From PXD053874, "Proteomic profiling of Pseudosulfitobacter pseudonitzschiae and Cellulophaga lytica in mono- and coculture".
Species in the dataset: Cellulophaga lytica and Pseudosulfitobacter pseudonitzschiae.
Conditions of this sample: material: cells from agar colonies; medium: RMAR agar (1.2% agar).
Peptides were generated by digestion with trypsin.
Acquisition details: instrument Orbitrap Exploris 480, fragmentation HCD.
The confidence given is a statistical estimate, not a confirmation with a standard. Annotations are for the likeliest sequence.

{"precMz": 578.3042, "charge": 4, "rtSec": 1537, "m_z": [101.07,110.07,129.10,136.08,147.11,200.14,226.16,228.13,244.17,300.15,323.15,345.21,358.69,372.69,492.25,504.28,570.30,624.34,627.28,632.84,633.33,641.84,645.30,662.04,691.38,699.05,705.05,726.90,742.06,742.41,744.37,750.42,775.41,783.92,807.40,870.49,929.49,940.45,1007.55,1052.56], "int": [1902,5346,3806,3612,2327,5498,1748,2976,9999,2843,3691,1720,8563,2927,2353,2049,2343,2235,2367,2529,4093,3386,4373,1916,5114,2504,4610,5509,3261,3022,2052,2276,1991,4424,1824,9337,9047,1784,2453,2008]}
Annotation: 147.11 -> y(1); 244.17 -> y(2); 345.21 -> y(3); 870.49 -> y(8); 1007.55 -> y(9); 504.28 -> y(9)^2+; 641.84 -> y(11)^2+; 691.38 -> y(12)^2+; 726.90 -> y(13)^2+; 783.92 -> y(14)^2+; 645.30 -> b(5); 323.15 -> b(5)^2+; 744.37 -> b(6); 372.69 -> b(6)^2+; 129.10 -> y(1)-H2O; 226.16 -> y(2)-H2O; 632.84 -> y(11)-H2O^2+; 633.33 -> y(11)-NH3^2+; 775.41 -> y(14)-NH3^2+; 627.28 -> b(5)-H2O; 200.14 -> int VQ-CO; 228.13 -> int VQ; 101.07 -> immonium Q; 110.07 -> immonium H; 136.08 -> immonium Y
Candidate: HKTYDVNAVQFHPESVLTPK
Assignment confidence: confident
Could also be: none close
PTMs: none
Monoisotopic mass: 2309.1804 Da
Matched intensity: 65%
Bonds covered: 10 of 19
Protein match: Glutamine amidotransferase of anthranilate synthase (Celly_0545, F0RA51)
Position in protein: 157-176
Organism: Cellulophaga lytica
Neutral mass: 2309.188 Da
Residues whose order the peaks leave open: H1-D5, Q10-F11, P13-L17